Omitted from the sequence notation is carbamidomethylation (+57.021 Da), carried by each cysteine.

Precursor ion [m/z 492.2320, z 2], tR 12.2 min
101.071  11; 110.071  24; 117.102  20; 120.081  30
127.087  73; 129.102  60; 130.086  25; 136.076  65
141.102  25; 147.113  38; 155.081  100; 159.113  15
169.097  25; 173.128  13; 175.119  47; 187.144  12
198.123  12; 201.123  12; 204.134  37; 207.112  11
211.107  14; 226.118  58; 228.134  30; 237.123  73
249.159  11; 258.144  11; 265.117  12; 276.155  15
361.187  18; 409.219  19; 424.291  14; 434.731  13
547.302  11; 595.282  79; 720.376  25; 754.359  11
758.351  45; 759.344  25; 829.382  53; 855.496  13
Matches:
1. GPAYGEAYR, high
Modified residues: none; Elemental formula: C44H62N12O14; Precursor error: -1.4 ppm; Explained intensity: 50%; Backbone bonds with an ion: 5 of 8; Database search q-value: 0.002
Marked peaks: a(2) 127.087, imm Y 136.076, internal PA-CO 141.102, b(2) 155.081, internal PA 169.097, y(1) 175.119, a(3) 198.123, b(3) 226.118, y(3) 409.219, y(5) 595.282, y(6) 758.351, y(7) 829.382

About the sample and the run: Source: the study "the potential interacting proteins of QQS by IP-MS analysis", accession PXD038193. Sample from Arabidopsis thaliana. Recorded for this sample: material: anthers; time: flower stage 12-15; genotype: QQS overexpression (35S:QQS-Flag); extract: anti-FLAG immunoprecipitation. Peptides were generated by digestion with trypsin. Fragment spectra were generated by HCD and measured on LTQ.